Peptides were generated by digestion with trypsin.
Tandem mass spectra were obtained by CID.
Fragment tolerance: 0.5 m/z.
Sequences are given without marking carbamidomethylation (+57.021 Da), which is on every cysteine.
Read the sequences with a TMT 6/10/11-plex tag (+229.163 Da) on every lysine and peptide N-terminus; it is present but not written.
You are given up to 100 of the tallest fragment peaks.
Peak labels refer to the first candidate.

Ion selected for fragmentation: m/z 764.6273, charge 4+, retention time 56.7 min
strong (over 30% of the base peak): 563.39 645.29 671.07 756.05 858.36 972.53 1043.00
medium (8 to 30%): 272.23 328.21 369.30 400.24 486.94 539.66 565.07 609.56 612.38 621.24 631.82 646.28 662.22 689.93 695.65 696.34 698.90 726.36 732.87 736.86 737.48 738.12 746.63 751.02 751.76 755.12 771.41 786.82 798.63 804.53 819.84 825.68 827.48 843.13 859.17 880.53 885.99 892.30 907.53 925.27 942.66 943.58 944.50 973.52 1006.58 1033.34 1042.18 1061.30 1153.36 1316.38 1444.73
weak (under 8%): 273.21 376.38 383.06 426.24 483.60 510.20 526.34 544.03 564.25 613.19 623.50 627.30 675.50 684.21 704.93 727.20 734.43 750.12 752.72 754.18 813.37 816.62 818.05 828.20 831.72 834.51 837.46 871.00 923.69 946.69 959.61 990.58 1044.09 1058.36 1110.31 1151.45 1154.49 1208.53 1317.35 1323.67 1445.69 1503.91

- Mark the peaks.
  y_2+ +PR: 272.23
y_3+ +Q: 400.24
y_4+ +Y: 563.39
y_5+ +Y: 726.36
y_6+ +T: 827.48
y_15++: 858.36
y_17++ +AV: 943.58
b_5+: 645.29
b_8+ +PET: 972.53
b_12++: 671.07
b_14++ +PA: 755.12
b_5-H2O+: 627.30
a_8+: 944.50
y_4+ iso1: 564.25
b_5+ iso1: 646.28
y_5+ iso1: 727.20
b_8+ iso1: 973.52

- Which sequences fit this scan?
  AASSVPETPTAVPAASSSSWDTYYQPR [very high]

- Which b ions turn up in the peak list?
  b5, b8, b12 and b14.

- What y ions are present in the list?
  y2, y3, y4, y5, y6, y15 and y17.

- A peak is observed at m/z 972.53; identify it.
  m/z 972.53 = b_8+; the first 8 residues (AASSVPET), charge 1+.